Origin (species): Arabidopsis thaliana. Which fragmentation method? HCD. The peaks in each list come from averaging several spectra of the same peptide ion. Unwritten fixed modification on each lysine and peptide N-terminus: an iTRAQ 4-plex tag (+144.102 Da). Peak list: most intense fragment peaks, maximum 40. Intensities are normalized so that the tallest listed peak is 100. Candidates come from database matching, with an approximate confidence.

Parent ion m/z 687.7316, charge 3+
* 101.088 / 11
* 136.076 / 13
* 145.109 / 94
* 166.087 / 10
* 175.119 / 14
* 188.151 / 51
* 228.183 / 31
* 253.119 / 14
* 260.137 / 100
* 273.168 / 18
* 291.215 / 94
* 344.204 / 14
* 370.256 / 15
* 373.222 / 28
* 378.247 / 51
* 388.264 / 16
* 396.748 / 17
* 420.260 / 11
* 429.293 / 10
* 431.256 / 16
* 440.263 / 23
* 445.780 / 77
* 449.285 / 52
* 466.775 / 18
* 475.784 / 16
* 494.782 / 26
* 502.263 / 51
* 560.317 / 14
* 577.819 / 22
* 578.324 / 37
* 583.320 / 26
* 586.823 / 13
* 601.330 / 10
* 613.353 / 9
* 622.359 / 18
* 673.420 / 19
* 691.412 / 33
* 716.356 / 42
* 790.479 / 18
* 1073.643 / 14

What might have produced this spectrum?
{"DIEVDKPSVVLEASK": 0.99}

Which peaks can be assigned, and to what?
mz,ion
260.137,b1
145.109,cleaved tag
291.215,y1
449.285,y3
378.247,y2
502.263,b3
716.356,b5
578.324,y4
691.412,y5
373.222,b2
583.320,b4-H2O
494.782,b6²⁺
577.819,b8-H2O²⁺
673.420,y10²⁺
790.479,y6
370.256,int(KP)
560.317,y4-H2O
1073.643,y9
586.823,b8²⁺
601.330,b4